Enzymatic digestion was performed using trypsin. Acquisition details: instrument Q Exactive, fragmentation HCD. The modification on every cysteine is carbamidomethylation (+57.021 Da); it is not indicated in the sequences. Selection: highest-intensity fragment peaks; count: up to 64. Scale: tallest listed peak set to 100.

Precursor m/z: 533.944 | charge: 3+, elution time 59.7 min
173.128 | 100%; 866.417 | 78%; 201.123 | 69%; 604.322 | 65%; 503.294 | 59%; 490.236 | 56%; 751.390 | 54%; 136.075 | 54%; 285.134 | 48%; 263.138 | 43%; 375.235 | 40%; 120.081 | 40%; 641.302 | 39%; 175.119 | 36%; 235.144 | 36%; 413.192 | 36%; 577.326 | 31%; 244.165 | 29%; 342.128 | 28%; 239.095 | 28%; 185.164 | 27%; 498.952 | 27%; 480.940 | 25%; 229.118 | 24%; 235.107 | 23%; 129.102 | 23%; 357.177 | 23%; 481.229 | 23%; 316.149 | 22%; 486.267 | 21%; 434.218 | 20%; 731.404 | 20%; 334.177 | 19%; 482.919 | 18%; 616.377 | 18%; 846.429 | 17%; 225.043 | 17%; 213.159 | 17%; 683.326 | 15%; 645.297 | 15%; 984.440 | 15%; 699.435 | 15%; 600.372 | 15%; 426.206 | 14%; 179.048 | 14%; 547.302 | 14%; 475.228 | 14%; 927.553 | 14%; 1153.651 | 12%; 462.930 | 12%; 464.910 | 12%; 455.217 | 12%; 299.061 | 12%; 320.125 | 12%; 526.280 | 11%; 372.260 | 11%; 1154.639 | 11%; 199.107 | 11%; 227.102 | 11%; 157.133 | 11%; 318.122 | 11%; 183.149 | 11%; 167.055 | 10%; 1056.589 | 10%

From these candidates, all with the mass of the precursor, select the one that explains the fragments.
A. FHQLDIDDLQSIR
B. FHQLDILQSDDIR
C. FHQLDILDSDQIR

The answer is A, FHQLDIDDLQSIR. b and y ions with a match: 11 for A, 6 for B and 6 for C.

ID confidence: confident
Assignments: 120.081 is Imm-F | 175.119 is y1 | 285.134 is b2 | 357.177 is int. QLD | 375.235 is y3 | 413.192 is b3 | 426.206 is b7-H2O^2+ | 486.267 is y4-NH3 | 503.294 is y4 | 526.280 is b4 | 616.377 is y5 | 641.302 is b5 | 731.404 is y6 | 846.429 is y7 | 984.440 is b8
Probable co-eluting peptide: VYALPEDLVEVKPK [z=3] - 244.165 is y2 | 263.138 is b2 | 334.177 is b3 | 372.260 is y3 | 600.372 is y5 | 699.435 is y6 | 927.553 is y8 | 1056.589 is y9 | 1153.651 is y10